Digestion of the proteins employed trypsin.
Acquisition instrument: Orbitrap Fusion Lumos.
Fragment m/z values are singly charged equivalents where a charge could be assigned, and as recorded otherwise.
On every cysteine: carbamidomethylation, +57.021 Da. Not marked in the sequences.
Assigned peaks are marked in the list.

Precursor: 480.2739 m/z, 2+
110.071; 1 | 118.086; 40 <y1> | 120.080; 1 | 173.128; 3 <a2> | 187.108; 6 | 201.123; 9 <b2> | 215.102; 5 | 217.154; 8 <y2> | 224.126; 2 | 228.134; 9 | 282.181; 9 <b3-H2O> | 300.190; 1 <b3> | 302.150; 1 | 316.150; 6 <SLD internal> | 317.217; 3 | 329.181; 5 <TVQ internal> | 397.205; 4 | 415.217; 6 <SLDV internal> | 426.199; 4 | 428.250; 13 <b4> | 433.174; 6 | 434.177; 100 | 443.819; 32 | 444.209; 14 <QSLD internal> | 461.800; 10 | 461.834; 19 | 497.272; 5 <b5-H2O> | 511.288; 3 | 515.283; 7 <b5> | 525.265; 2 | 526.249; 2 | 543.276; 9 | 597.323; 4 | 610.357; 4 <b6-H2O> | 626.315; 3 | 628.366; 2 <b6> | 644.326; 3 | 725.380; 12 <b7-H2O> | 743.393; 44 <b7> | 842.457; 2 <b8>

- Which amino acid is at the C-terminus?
  Valine, symbol V.

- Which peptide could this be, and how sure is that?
    VTVQSLDVV [0.99]